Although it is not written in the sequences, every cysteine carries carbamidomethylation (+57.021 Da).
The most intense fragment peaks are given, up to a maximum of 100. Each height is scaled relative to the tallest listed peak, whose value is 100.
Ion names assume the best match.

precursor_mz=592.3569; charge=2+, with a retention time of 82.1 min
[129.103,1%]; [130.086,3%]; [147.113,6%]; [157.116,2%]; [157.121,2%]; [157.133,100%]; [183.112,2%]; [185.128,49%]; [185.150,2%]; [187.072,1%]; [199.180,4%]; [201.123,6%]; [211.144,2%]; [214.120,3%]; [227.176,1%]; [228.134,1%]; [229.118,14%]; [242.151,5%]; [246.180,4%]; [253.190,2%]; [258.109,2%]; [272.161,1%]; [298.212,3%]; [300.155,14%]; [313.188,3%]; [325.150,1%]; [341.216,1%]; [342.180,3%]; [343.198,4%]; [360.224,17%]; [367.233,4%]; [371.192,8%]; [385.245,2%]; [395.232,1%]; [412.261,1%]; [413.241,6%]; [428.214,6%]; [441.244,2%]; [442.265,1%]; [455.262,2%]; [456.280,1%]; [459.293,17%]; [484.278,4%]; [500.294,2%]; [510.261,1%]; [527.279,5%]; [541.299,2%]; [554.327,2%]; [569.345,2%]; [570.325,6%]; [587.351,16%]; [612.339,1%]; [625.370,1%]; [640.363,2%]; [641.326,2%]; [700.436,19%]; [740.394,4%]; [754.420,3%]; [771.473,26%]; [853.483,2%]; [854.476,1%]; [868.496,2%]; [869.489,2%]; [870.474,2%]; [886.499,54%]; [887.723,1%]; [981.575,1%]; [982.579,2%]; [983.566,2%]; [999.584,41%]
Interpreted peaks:
a2 157.133
y8 886.499
b2 185.128
y9 999.584
y7 771.473
y6 700.436
y4 459.293
y3 360.224
y5 587.351
internal IDA 300.155
internal ID 229.118
y5-NH3 570.325
internal ID-CO 201.123
y1 147.113
internal DALQ 428.214
b4 413.241
internal LQ 242.151
y3-NH3 343.198
internal II-CO 199.180
y2 246.180
b5 484.278
internal ALQ 313.188
b3 298.212
internal VN 214.120
internal QVN 342.180
y1-NH3 130.086
internal QVNV 441.244
y8-H2O 868.496
internal LQVN 455.262
y9++ 500.294
a4 385.245
internal II 227.176
internal QV 228.134
b4-H2O 395.232
y9-H2O 981.575
a5 456.280
internal DA 187.072
y4-NH3 442.265
y1-H2O 129.103
internal LQV 341.216
Putative IDs:
#1 AIIDALQVNVK - very strong
Modifications: none
Chemical formula: C53H94N14O16
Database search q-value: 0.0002
Protein: Vitellogenin domain-containing protein (RvY_01091-1, A0A1D1UL60)
Residues: 184-194
Residues whose order the peaks leave open: A1-I2

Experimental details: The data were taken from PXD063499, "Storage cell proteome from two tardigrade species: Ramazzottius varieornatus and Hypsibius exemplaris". Organisms in this study: Ramazzottius varieornatus and Hypsibius exemplaris. Recorded for this sample: material: storage cells; treatment: starved 48 h. Proteolysis was carried out with trypsin. Mass spectrometer Orbitrap Exploris 480, fragmentation HCD.